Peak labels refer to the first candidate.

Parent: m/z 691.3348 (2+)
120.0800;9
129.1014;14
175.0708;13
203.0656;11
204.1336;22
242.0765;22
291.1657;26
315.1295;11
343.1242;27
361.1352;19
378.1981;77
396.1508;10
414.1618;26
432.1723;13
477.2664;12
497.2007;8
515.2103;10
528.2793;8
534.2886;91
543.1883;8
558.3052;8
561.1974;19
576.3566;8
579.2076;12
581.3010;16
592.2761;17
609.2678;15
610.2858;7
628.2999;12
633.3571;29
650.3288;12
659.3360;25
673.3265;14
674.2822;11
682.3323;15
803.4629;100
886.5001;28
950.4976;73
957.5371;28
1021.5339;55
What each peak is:
y(9) 803.4629
y(6) 534.2886
y(4) 378.1981
y(10) 950.4976
y(11) 1021.5339
y(7) 633.3571
y(11)-64 957.5371
y(10)-64 886.5001
b(4)-18 343.1242
b(5)-18 414.1618
y(3) 291.1657
precursor-64^2+ 659.3360
b(3)-18 242.0765
y(2) 204.1336
b(6)-18 561.1974
b(4) 361.1352
y(13)-18^2+ 581.3010
precursor-18^2+ 682.3323
y(1)-18 129.1014
a(2) 175.0708
b(5) 432.1723
b(6) 579.2076
y(5) 477.2664
b(7)-18 674.2822
b(2) 203.0656
b(6)-64 515.2103
Leading candidate: DSGTAM(+15.99)LGVGVSSGK, near certain, 99%
Modifications: oxidation on M6; Precursor mass error: -0.3 ppm; Matched intensity: 84%; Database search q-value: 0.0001; Neutral mass: 1380.655 Da; Order taken from the database: D1-S2, G3-T4, L7-G8, G14-K15

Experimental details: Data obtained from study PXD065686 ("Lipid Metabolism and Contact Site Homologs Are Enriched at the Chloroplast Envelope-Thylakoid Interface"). The sample derives from Lathyrus oleraceus. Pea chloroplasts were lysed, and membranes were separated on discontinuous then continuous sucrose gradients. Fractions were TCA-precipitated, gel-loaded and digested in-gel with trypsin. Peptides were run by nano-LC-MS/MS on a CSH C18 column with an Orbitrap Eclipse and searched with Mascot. Conditions of this sample: material: chloroplast membrane fraction; extract: sucrose gradient membrane fraction, in-gel tryptic digest. Digestion was done with trypsin. Instrument = Orbitrap Eclipse.